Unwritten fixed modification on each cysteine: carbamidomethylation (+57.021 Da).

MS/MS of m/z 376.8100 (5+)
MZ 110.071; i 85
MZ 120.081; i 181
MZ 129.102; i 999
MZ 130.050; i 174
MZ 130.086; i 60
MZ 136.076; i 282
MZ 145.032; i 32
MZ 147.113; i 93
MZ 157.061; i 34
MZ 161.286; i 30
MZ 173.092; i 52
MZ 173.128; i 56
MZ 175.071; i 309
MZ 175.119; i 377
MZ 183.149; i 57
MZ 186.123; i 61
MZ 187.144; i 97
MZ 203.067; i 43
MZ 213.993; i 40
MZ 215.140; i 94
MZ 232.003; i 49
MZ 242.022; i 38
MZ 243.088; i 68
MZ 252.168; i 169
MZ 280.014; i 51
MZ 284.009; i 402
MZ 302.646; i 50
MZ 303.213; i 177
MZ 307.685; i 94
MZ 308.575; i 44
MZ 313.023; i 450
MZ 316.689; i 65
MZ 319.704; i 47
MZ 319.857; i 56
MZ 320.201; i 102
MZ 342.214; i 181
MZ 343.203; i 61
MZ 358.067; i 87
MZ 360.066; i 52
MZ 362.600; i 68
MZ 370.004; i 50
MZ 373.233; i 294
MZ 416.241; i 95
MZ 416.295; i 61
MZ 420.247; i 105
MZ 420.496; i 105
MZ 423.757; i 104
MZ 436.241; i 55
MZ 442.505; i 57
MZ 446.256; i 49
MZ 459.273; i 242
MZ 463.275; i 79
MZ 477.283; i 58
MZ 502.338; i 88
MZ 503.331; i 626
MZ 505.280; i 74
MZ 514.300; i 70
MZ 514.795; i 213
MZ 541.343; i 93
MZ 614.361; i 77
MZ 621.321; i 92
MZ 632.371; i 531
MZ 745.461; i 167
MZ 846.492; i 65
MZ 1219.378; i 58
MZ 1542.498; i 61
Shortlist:
1) DSGGKVYKQATIESLKR - 99%
Cleavages seen: 10 of 16; Protein match: Transcription elongation factor A N-terminal and central domain-containing protein 2 (TCEANC2, Q96MN5); Residues: 19-35; Observed mass: 1879.014 Da; Residues whose order the peaks leave open: D1-S2, G3-V6, Y7-Q9
Fragment ions:
503.331 → y4
632.371 → y5
175.119 → y1
175.071 → a2
373.233 → y6(2+)
136.076 → immonium Y
459.273 → y8(2+)
514.795 → y9-17(2+)
342.214 → GGKV internal
303.213 → y2
252.168 → y4(2+)
745.461 → y6
423.757 → y7(2+)
187.144 → TI-28 internal
215.140 → TI internal
307.685 → y5-18(2+)
614.361 → y5-18
514.300 → y9-18(2+)
846.492 → y7
316.689 → y5(2+)
416.295 → y3
186.123 → GK internal
173.092 → AT internal
446.256 → y11(3+)
203.067 → b2

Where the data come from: The sample originates from Homo sapiens. Enzyme: trypsin. The fragments were produced by HCD.